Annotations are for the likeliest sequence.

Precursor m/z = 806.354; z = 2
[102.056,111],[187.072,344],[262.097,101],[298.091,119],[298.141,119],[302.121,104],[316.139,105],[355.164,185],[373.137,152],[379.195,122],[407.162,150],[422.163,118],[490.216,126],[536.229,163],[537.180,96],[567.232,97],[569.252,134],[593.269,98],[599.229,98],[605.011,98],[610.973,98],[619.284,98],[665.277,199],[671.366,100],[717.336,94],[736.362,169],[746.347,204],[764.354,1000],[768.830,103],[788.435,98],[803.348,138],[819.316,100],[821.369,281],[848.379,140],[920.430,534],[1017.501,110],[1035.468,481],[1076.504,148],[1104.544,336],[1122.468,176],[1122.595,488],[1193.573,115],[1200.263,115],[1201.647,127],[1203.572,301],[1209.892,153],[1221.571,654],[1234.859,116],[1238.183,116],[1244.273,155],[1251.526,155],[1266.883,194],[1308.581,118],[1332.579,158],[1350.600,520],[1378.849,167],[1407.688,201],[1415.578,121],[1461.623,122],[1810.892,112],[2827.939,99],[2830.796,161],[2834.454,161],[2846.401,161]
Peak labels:
- y3 +GEG, 262.097
- y5 +VE, 490.216
- y9, 848.379
- y11 +EV, 1076.504
- b4, 536.229
- b5 +E, 665.277
- b6 +V, 764.354
- b7 +G, 821.369
- b8 +V, 920.430
- b9 +D, 1035.468
- b10 +S, 1122.468
- b11 +V, 1221.571
- b12 +E, 1350.600
- b14++ +GE, 768.830
- y2-H2O, 187.072
- y4-H2O, 373.137
- b6-H2O, 746.347
- b7-H2O, 803.348
- b11-H2O, 1203.572
- b12-H2O, 1332.579
- a3, 379.195
- a6, 736.362
- a11, 1193.573
- internal-YEE, 422.163
- internal-DYEE, 537.180
- Imm-E, 102.056
Putative IDs: {"KDYEEVGVDSVEGEG": "99%"}
Monoisotopic mass: 1610.6948 Da
Explained intensity: 55%
Backbone bonds with an ion: 10 of 14
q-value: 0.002
Observed mass: 1610.693 Da
Residues the ladder does not order: K1-E4, G13-E14

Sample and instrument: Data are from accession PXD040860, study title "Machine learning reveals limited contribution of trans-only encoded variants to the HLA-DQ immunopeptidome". The biological source of the sample is Homo sapiens. The sample: run type: fraction series; strain: IHW09023; material: HLA-homozygous B lymphoblastoid cells; medium: RPMI with 15% fetal bovine serum and sodium pyruvate; extract: HLA-DQ-bound peptides (SPVL3 antibody affinity eluate); fraction: RP-HPLC fraction 18. Proteolytic digestion was not part of the sample preparation. The experiment used TripleTOF 5600 as its mass spectrometer.